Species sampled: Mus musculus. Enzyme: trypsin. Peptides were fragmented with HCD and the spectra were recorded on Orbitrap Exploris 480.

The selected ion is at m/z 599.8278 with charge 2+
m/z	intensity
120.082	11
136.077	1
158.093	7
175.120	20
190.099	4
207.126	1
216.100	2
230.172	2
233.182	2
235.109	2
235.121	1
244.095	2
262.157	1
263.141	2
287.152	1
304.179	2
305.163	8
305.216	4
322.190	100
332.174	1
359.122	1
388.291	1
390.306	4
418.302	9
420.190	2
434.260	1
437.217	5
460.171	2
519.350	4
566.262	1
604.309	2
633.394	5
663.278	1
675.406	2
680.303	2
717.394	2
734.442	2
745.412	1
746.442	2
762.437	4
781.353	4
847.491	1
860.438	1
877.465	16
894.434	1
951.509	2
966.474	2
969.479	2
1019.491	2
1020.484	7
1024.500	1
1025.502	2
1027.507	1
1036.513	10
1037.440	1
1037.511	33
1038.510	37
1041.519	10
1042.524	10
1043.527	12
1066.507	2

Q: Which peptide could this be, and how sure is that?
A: {"(+304.21)-LTNEDFR": 0.99}

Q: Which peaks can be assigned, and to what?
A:
120.082	Imm-F
158.093	y1-NH3
175.120	y1
216.100	internal TN
244.095	internal NE
304.179	y2-H2O
305.163	y2-NH3
305.216	cleaved tag
322.190	y2
359.122	internal NED
390.306	a1
418.302	b1
420.190	y3-NH3
437.217	y3
460.171	internal TNED
519.350	b2
566.262	y4
633.394	b3
663.278	y5-NH3
680.303	y5
734.442	a4
745.412	b4-NH3
762.437	b4
781.353	y6
860.438	b5-NH3
877.465	b5